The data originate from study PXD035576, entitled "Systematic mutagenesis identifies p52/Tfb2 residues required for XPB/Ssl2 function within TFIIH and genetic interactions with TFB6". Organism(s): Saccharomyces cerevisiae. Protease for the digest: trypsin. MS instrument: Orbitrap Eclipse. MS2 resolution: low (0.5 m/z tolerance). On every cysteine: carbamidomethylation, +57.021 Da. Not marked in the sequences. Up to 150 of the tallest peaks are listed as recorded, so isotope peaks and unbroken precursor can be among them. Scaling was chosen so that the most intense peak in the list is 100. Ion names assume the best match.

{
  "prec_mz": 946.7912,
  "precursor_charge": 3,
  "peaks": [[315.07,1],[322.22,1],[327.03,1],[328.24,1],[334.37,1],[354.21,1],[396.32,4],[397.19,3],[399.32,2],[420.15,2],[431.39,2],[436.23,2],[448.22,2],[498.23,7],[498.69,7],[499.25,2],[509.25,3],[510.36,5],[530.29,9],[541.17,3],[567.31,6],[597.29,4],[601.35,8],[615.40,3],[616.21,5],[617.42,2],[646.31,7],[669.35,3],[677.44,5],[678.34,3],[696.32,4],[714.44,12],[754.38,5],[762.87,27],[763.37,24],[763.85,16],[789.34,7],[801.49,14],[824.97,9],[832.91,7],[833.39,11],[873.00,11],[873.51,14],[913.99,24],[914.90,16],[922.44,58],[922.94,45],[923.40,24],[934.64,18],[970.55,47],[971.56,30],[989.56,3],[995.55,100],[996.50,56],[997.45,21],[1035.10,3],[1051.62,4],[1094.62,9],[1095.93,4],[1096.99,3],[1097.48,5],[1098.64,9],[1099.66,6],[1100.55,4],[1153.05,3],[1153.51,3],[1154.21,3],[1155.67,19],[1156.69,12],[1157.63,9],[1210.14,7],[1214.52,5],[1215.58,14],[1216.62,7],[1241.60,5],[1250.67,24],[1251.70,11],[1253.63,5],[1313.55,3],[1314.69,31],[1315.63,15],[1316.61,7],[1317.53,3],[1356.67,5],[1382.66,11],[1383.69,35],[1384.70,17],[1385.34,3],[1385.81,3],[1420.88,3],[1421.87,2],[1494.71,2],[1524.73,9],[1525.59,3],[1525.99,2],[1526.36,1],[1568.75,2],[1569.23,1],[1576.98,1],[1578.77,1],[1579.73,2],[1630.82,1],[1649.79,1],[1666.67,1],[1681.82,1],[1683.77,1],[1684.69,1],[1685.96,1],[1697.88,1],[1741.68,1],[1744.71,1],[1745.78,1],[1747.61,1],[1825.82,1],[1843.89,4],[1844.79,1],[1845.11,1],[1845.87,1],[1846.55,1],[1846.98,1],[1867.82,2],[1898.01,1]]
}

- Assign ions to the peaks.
  510.36 [y4], 597.29 [y5 +S], 696.32 [y6 +V], 995.55 [y9 +PDS], 498.23 [y9++], 1094.62 [y10 +V], 1241.60 [y11 +F], 1356.67 [y12 +D], 714.44 [y13++ +A], 1524.73 [y14 +P], 762.87 [y14++], 541.17 [b5], 669.35 [b6 +Q], 601.35 [b11++], 1314.69 [b12 +I], 873.00 [b16++], 1843.89 [b17 +V], 922.44 [b17++], 970.55 [b18++ +P], 1253.63 [y23-H2O++], 1579.73 [b15-H2O], 996.50 [y9 13C], 1315.63 [b12 13C], 1525.59 [y14 13C], 1844.79 [b17 13C]

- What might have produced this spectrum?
  DKALLQDTNSDIPADFVPDSVSGMFR - 0.99

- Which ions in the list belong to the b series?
  b5, b6, b11, b12, b16, b17 and b18.

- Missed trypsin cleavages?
  The enzyme failed to cut after K2, giving a count of 1.